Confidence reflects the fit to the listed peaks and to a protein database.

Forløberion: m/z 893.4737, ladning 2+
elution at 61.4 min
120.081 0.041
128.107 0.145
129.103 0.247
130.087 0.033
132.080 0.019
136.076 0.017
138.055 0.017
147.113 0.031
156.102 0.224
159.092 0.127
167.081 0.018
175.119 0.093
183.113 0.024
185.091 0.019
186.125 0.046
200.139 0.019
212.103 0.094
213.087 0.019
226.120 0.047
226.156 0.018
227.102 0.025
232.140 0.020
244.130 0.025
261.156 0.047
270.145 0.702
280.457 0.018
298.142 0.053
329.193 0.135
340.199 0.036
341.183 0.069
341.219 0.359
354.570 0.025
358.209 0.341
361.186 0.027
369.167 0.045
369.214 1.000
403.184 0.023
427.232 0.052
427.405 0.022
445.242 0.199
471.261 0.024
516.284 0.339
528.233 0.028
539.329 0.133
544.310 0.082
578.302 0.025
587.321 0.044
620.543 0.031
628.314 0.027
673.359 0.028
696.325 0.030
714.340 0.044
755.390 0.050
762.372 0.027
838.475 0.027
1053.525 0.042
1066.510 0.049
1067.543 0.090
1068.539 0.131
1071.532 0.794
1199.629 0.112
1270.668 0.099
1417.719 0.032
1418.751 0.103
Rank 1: [Acetyl]-LNVFAKPEATEVSPNK
Estimated probability: 99%
Modifications: acetylation on the N-terminus
Precursor error: +1.1 ppm
Explained intensity: 78%
Backbone bonds with an ion: 13 of 15
From protein: Basal cell adhesion molecule (BCAM, P50895)
Position in protein: 141-156
Taxon: Homo sapiens
Neutral mass: 1784.933 Da
Order not shown by the fragments: P7-E8, A9-T10
Peak annotations: 120.081: imm(F) | 128.107: a1 | 129.103: y1-18 | 130.087: y1-17 | 147.113: y1 | 156.102: b1 | 167.081: internal SP-18 | 185.091: internal SP | 200.139: internal AK | 212.103: internal PN | 226.156: internal KP | 227.102: internal PE | 244.130: y2-17 | 261.156: y2 | 270.145: b2 | 298.142: internal PEA | 340.199: y3-18 | 341.183: y3-17 | 341.219: a3 | 358.209: y3 | 361.186: internal NVF | 369.214: b3 | 427.232: y4-18 | 445.242: y4 | 471.261: b8^2 | 516.284: b4 | 528.233: internal PEATE | 544.310: y5 | 587.321: b5 | 673.359: y6 | 1053.525: y10-18 | 1071.532: y10 | 1199.629: y11 | 1270.668: y12

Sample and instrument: Organism of origin: Homo sapiens. Proteins were digested with trypsin. The peptide ions were fragmented by HCD.